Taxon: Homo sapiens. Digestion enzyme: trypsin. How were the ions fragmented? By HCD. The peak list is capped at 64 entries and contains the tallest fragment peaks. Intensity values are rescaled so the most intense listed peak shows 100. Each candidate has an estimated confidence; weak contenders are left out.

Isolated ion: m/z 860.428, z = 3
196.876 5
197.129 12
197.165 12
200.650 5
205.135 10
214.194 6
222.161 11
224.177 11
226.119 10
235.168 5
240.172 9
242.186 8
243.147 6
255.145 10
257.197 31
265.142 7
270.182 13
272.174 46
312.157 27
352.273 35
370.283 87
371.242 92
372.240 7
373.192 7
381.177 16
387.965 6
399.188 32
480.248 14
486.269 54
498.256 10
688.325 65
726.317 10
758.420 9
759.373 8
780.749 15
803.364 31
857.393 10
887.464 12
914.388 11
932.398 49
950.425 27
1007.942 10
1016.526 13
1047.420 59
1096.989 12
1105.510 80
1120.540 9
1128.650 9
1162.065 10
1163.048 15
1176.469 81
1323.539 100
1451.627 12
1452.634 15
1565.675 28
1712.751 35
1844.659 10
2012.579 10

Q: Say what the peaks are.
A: y11 at 1323.539, y3 at 371.242, b3 at 370.283, y10 at 1176.469, y19²⁺ at 1105.510, y6 at 688.325, y9 at 1047.420, y4 at 486.269, y8 at 932.398, y2 at 272.174, b3-H2O at 352.273, y14 at 1712.751, internal PVDS at 399.188, b2 at 257.197, y7 at 803.364, y13 at 1565.675, internal PVD at 312.157, y12 iso1 at 1452.634, internal PV at 197.129, y12 at 1451.627, y19-NH3²⁺ at 1096.989, y8-H2O at 914.388, y2-NH3 at 255.145, internal PVDSV at 498.256, y12²⁺ at 726.317, b2-NH3 at 240.172, b13-NH3²⁺ at 758.420, b10 at 1128.650, internal KL at 242.186, internal KL-CO at 214.194, internal NK at 243.147

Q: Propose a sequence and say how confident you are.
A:
- KKLPVDSVFNKFEDEDSDDVPR, probability 0.99

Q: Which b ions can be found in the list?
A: b2, b3 and b10.